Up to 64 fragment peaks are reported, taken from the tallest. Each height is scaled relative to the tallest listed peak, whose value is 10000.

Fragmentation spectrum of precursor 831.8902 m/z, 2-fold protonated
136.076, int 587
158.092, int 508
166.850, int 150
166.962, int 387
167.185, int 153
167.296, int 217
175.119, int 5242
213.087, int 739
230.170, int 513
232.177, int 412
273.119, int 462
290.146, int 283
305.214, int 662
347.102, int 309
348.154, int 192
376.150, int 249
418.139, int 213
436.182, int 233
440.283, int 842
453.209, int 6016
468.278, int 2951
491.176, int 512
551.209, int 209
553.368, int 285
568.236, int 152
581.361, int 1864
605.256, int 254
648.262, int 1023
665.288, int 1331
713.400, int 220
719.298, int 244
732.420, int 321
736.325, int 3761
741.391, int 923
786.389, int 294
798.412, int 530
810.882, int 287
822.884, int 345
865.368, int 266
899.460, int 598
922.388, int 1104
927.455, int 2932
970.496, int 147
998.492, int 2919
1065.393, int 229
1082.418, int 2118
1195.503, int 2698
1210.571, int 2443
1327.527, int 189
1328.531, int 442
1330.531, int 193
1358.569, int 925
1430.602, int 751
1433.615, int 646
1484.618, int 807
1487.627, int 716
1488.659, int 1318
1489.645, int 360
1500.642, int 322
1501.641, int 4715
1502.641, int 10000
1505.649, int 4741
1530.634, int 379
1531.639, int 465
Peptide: [+304.2071]-YIC[+57.0215]GEAPDYDR [99%]
Modifications: a TMTpro tag on the N-terminus and carbamidomethylation on C3; Elemental formula: C66[13C]7H108N16[15N]2O24S; Monoisotopic mass: 1661.7680 Da; Error: -1.3 ppm; Backbone bonds with an ion: 10 of 10; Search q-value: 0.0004; Source protein: Glutathione S-transferase Mu 5 (Gstm5, P48774); Organism: Mus musculus; Neutral mass: 1661.766 Da
Assignments:
imm. Y: 136.08
y1-NH3: 158.09
y1: 175.12
int(PD): 213.09
y2-NH3: 273.12
y2: 290.15
whole tag: 305.21
int(C[+57.0215]GE): 347.10
int(PDY): 376.15
int(C[+57.0215]GEA): 418.14
y3-NH3: 436.18
a1: 440.28
y3: 453.21
b1: 468.28
int(PDYD): 491.18
y4-NH3: 551.21
a2: 553.37
y4: 568.24
b2: 581.36
y5-NH3: 648.26
y5: 665.29
a3: 713.40
y6-NH3: 719.30
y6: 736.33
b3: 741.39
b4: 798.41
precursor-H2O(2+): 822.88
y7: 865.37
a5: 899.46
y8: 922.39
b5: 927.46
a6: 970.50
b6: 998.49
y9-NH3: 1065.39
y9: 1082.42
y10: 1195.50
b8: 1210.57
b10: 1488.66

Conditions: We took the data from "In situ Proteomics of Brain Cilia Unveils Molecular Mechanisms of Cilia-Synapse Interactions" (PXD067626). The sample derives from Mus musculus. Streptavidin bead enrichment of biotinylated proteins, on-bead trypsin digestion, TMTpro labelling, pooling, high-pH reversed-phase fractionation (6 or 12 fractions); nanoLC on Accucore C18 with FAIMS on Orbitrap Exploris 480 or Ascend, HCD MS2. Recorded for this sample: extract: streptavidin-enriched biotinylated proteins; fraction: fraction 2. Peptides were generated by digestion with trypsin. The fragments were produced by HCD.